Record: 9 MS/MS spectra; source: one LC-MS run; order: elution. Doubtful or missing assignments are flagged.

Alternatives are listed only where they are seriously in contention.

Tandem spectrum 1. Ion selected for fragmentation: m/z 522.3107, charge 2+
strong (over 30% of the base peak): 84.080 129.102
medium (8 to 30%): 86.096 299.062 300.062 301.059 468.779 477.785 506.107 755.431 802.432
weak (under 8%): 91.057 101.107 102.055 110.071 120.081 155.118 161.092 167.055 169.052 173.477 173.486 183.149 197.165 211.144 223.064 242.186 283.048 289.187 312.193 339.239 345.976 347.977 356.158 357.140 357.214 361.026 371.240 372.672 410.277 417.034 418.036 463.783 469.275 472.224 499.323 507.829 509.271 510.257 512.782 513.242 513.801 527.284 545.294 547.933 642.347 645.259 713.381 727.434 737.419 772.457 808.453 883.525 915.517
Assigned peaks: 161.092 y2 +AA | 289.187 y3 +K | 499.323 y5 +PL | 802.432 y8 +DST | 915.517 y9 +L | 242.186 b2 +KL | 357.214 b3 +D | 545.294 b5 +ST | 642.347 b6 +P | 755.431 b7 +L | 883.525 b8 +K | 477.785 b9^2+ +A | 527.284 b5-H2O | 737.419 b7-H2O | 468.779 b9-H2O^2+ | 469.275 b9-NH3^2+ | 101.107 a1 | 727.434 a7 | 513.801 precursor-NH3^2+ | 312.193 internal TPL | 339.239 internal PLK | 410.277 internal PLKA | 84.080 K-NH3 immonium | 86.096 L/I immonium
Candidates, best first:
  KLDSTPLKAA (99%)

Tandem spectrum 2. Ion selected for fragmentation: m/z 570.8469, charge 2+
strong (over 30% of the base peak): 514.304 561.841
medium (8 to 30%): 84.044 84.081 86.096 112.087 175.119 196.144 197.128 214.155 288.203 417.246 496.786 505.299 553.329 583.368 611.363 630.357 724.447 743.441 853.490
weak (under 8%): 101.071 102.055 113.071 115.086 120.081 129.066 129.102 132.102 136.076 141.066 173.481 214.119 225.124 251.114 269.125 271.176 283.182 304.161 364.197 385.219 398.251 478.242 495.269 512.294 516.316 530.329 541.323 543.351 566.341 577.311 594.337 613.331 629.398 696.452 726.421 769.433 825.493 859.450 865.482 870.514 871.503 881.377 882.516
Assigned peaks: 132.102 y1 +L | 288.203 y2 +R | 417.246 y3 +E | 530.329 y4 +I | 629.398 y5 +V | 743.441 y6 +N | 398.251 b3 +QLR | 512.294 b4 +N | 611.363 b5 +V | 724.447 b6 +I | 853.490 b7 +E | 505.299 b8^2+ +R | 271.176 y2-NH3 | 726.421 y6-NH3 | 882.516 y7-NH3 | 225.124 b2-NH3 | 495.269 b4-NH3 | 594.337 b5-NH3 | 496.786 b8-NH3^2+ | 101.071 a1 | 214.155 a2 | 583.368 a5 | 696.452 a6 | 825.493 a7 | 561.841 precursor-H2O^2+ | 84.044 E-H2O immonium | 86.096 L/I immonium | 102.055 E immonium | 112.087 R-NH3 immonium
Candidates, best first:
  QLRNVIERL (98%)

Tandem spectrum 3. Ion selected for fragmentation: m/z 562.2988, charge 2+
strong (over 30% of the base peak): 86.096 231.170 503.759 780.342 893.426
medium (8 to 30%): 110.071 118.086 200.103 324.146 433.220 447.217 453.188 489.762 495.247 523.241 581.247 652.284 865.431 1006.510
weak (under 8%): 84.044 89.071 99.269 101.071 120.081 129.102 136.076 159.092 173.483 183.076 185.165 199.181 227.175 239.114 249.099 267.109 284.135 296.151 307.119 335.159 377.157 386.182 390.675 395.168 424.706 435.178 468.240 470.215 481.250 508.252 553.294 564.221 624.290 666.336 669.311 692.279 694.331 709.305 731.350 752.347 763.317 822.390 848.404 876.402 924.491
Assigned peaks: 118.086 y1 +V | 231.170 y2 +L | 924.491 y7 | 200.103 b2 +AQ | 386.182 b3 +W | 523.241 b4 +H | 652.284 b5 +E | 780.342 b6 +Q | 390.675 b6^2+ | 893.426 b7 +I | 447.217 b7^2+ | 1006.510 b8 +L | 503.759 b8^2+ | 183.076 b2-NH3 | 763.317 b6-NH3 | 876.402 b7-NH3 | 495.247 b8-NH3^2+ | 624.290 a5 | 752.347 a6 | 865.431 a7 | 553.294 precursor-H2O^2+ | 199.181 internal IL-CO | 227.175 internal IL | 239.114 internal HE-CO | 249.099 internal HE-H2O | 267.109 internal HE | 296.151 internal WH-CO | 324.146 internal WH | 377.157 internal HEQ-H2O | 395.168 internal HEQ | 435.178 internal WHE-H2O | 453.188 internal WHE | 508.252 internal HEQI | 581.247 internal QWHE | 84.044 E-H2O immonium | 86.096 L/I immonium | 101.071 Q immonium | 110.071 H immonium | 159.092 W immonium
Candidates, best first:
  AQWHEQILV (99%)

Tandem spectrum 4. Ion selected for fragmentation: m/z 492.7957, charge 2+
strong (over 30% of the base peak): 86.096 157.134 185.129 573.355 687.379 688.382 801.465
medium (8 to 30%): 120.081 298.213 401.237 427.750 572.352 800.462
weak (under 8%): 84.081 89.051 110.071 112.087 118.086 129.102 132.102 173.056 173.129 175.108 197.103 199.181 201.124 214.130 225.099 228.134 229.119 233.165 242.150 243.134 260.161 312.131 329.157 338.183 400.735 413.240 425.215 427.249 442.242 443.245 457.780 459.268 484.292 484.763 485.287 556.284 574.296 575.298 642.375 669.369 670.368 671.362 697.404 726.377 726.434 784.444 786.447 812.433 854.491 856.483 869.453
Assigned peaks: 132.102 y1 +L | 260.161 y2 +Q | 572.352 y5 +GRV | 687.379 y6 +D | 800.462 y7 +L | 400.735 y7^2+ | 185.129 b2 +AL | 298.213 b3 +L | 413.240 b4 +D | 427.249 b8^2+ | 242.150 y2-H2O | 243.134 y2-NH3 | 669.369 y6-H2O | 157.134 a2 | 173.056 internal DG | 201.124 internal LD-CO | 214.130 internal GR | 228.134 internal VQ | 229.119 internal LD | 329.157 internal DGR | 442.242 internal LDGR | 86.096 L/I immonium | 112.087 R-NH3 immonium
Candidates, best first:
  ALLDGRVQL (70%)
  ALLDGRLQV (15%)
  AILDINRLG (10%)
More than one sequence is compatible with the scan.

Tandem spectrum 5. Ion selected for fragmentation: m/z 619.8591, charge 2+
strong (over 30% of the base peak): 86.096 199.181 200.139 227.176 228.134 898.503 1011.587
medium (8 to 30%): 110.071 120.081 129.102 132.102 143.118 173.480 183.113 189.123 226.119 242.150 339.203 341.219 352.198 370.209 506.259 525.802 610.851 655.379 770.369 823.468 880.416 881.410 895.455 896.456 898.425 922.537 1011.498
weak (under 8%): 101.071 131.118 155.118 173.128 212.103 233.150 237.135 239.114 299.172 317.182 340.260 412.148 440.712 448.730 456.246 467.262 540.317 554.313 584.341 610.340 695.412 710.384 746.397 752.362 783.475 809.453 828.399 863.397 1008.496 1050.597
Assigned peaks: 132.102 y1 +I | 189.123 y2 +G | 317.182 y3 +Q | 655.379 y6 +PQL | 783.475 y7 +K | 898.503 y8 +D | 1011.587 y9 +L | 228.134 b2 +NL | 341.219 b3 +L | 456.246 b4 +D | 584.341 b5 +K | 809.453 b7 +PQ | 922.537 b8 +L | 1050.597 b9 +Q | 525.802 b9^2+ | 554.313 b10^2+ +G | 299.172 y3-H2O | 200.139 a2 | 610.851 precursor-H2O^2+ | 226.119 internal PQ | 242.150 internal QL | 339.203 internal PQL | 467.262 internal PQLQ | 86.096 L/I immonium | 101.071 Q immonium
Candidates, best first:
  NLLDKPQLQGI (99%)
Looks chimeric with: LLIQDDAVHTL/2 at m/z 619.34, with 227.176 b2 | 233.150 y2 | 340.260 b3 | 370.209 y3 | 540.317 y5 | 770.369 y7 | 898.425 y8

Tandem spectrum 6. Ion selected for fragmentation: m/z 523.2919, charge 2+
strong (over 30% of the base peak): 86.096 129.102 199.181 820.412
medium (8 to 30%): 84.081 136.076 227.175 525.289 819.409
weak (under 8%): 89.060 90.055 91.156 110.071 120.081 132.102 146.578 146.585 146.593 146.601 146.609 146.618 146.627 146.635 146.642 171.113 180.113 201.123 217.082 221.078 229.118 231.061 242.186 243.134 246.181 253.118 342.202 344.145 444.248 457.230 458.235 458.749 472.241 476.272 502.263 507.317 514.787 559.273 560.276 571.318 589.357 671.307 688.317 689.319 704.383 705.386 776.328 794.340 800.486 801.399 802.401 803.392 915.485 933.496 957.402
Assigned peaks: 132.102 y1 +L | 476.272 y4 +KSE | 589.357 y5 +L | 704.383 y6 +D | 819.409 y7 +D | 227.175 b2 +LI | 342.202 b3 +D | 457.230 b4 +D | 243.134 y2-H2O | 801.399 y7-H2O | 458.235 y8-NH3^2+ | 199.181 a2 | 201.123 internal ID-CO | 217.082 internal SE | 229.118 internal ID | 231.061 internal DD | 242.186 internal LK | 344.145 internal IDD | 444.248 internal DLKS | 472.241 internal DDLK | 84.081 K-NH3 immonium | 86.096 L/I immonium
Candidates, best first:
  LIDDLKSEL (50%)
  LLDDLKSEL (50%)
The sequence fits with Ile and with Leu.

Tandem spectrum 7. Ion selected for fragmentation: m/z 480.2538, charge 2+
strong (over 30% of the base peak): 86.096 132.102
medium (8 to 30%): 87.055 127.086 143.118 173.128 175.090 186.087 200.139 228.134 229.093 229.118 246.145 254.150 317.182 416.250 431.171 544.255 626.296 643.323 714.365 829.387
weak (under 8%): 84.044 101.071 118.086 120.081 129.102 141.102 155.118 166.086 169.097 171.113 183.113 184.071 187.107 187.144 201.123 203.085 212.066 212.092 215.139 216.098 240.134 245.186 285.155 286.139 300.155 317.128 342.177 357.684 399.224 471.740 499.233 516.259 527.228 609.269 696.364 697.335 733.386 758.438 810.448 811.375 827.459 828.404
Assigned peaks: 132.102 y1 +L | 246.145 y2 +N | 317.182 y3 +A | 416.250 y4 +V | 203.085 b2 +AM | 317.128 b3 +N | 431.171 b4 +N | 544.255 b5 +I | 643.323 b6 +V | 714.365 b7 +A | 828.404 b8 +N | 228.134 y2-H2O | 229.118 y2-NH3 | 300.155 y3-NH3 | 399.224 y4-NH3 | 527.228 b5-NH3 | 626.296 b6-NH3 | 697.335 b7-NH3 | 811.375 b8-NH3 | 175.090 a2 | 516.259 a5 | 471.740 precursor-NH3^2+ | 143.118 internal VA-CO | 171.113 internal VA | 186.087 internal AN | 229.093 internal NN | 285.155 internal VAN | 342.177 internal NNI | 86.096 L/I immonium | 87.055 N immonium
Candidates, best first:
  AMNNIVANL (99%)

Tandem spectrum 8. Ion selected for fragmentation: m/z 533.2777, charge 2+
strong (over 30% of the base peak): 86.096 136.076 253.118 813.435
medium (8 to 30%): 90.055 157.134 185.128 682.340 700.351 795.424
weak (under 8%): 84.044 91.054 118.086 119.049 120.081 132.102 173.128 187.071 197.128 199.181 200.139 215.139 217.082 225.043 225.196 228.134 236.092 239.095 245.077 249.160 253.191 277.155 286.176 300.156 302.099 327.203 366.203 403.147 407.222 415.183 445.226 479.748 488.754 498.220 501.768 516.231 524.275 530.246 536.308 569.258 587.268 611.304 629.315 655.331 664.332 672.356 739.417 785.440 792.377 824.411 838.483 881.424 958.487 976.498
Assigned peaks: 90.055 y1 +A | 253.118 y2 +Y | 366.203 y3 +L | 536.308 y5 +GL | 881.424 y8 +TDE | 185.128 b2 +AL | 286.176 b3 +T | 530.246 b5 +DE | 587.268 b6 +G | 700.351 b7 +L | 813.435 b8 +L | 976.498 b9 +Y | 569.258 b6-H2O | 682.340 b7-H2O | 795.424 b8-H2O | 958.487 b9-H2O | 157.134 a2 | 672.356 a7 | 785.440 a8 | 524.275 precursor-H2O^2+ | 187.071 internal EG | 197.128 internal LT-H2O | 215.139 internal LT | 217.082 internal TD | 245.077 internal DE | 249.160 internal LY-CO | 277.155 internal LY | 300.156 internal EGL | 302.099 internal DEG | 403.147 internal TDEG | 415.183 internal DEGL | 84.044 E-H2O immonium | 86.096 L/I immonium | 136.076 Y immonium
Candidates, best first:
  ALTDEGLLYA (99%)

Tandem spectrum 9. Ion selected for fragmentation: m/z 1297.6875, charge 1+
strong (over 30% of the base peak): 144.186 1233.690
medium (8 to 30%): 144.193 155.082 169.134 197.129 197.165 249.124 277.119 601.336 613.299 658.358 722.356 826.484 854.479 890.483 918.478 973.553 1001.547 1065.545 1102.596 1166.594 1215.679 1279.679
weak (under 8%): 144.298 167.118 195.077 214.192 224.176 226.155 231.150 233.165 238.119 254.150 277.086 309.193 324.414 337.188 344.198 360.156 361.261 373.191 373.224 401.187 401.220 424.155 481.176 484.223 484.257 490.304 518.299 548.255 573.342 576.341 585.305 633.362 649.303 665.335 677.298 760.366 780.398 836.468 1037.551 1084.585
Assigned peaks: 576.341 y5 | 633.362 y6 +G | 780.398 y7 +M[Oxidation] | 518.299 b4 | 665.335 b5 +M[Oxidation] | 722.356 b6 +G | 918.478 b8 +PV | 1065.545 b9 +F | 1166.594 b10 +T | 601.336 b5-CH4SO | 658.358 b6-CH4SO | 854.479 b8-CH4SO | 1001.547 b9-CH4SO | 1102.596 b10-CH4SO | 214.192 a2 | 361.261 a3 | 490.304 a4 | 890.483 a8 | 1037.551 a9 | 1233.690 precursor-CH4SO | 1279.679 precursor-H2O
Candidates, best first:
  KIFEM[Oxidation]GPVFTL (90%)

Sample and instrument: Taxonomy: Homo sapiens. Conditions of this sample: run type: fraction series; strain: SK-N-MC expressing HLA-A*02:01; material: cells; health: Ewing sarcoma; treatment: interferon gamma; dose: 100 IU/mL; time: 24 h; extract: HLA class I peptides (bb7.2 immunoprecipitation); fraction: 2. Digestion enzyme: none used. The measurements used Orbitrap Fusion as the mass spectrometer and HCD for fragmentation.